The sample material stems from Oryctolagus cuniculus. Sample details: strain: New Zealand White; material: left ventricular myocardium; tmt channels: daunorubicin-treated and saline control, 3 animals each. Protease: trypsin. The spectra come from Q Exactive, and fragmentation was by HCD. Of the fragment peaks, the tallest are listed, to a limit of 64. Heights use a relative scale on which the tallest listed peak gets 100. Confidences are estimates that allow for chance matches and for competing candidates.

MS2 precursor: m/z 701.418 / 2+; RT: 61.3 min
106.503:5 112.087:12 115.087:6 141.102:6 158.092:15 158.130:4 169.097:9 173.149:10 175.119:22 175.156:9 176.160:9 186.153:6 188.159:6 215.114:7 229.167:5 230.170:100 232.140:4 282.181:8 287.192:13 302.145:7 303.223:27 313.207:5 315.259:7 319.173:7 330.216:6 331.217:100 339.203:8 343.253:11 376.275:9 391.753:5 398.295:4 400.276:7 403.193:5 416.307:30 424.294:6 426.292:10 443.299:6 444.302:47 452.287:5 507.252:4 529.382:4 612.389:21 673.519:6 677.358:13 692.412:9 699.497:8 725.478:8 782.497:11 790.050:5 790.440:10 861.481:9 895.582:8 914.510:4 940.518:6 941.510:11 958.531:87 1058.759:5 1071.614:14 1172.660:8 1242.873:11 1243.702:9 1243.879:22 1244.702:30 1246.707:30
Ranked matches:
#1 [TMT6plex]-TIPALGLSTSGR 99%
Mods: a TMT 6/10/11-plex tag on the N-terminus | Calculated mass: 1400.8190 Da | Explained intensity: 69% | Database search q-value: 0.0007 | Protein's organism: Oryctolagus cuniculus | Neutral mass: 1400.821 Da
Peak identities: 230.170 cleaved tag | 331.217 b1 | 958.531 y10 | 444.302 b2 | 416.307 a2 | 303.223 a1 | 175.119 y1 | 612.389 b4 | 158.092 y1-17 | 1071.614 y11 | 677.358 y7 | 112.087 immonium R-17 | 941.510 y10-17 | 782.497 b6 | 426.292 b2-18 | 790.440 y8 | 169.097 internal PA | 861.481 y9 | 692.412 parent-18(2+) | 339.203 internal PALG | 895.582 b7 | 725.478 b5 | 282.181 internal IPA | 319.173 y3 | 215.114 y2-17 | 302.145 y3-17 | 141.102 internal PA-28 | 940.518 y10-18 | 403.193 y4-17 | 452.287 internal PALGL | 507.252 y5 | 232.140 y2